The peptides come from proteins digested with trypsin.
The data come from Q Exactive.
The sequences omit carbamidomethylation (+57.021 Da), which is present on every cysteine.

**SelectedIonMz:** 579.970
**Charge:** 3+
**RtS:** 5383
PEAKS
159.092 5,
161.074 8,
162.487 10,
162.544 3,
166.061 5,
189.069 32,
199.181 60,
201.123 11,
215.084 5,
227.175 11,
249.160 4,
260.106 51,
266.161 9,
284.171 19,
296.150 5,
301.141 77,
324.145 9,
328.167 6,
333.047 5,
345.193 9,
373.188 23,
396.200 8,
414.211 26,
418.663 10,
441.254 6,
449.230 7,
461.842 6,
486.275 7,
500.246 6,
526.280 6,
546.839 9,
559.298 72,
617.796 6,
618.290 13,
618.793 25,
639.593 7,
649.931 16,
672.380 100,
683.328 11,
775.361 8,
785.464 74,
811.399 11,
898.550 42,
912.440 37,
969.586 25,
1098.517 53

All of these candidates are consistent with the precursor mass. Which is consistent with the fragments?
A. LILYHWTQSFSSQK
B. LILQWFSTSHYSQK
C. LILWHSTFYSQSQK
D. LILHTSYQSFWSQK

Answer: A (LILYHWTQSFSSQK).

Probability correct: 0.99
Fragment assignments:
ion	m/z
immonium W	159.092
a2	199.181
b2	227.175
internal-LYH	414.211
y4	449.230
y10^2	618.290
y6	683.328
y7	811.399
y8	912.440
y9	1098.517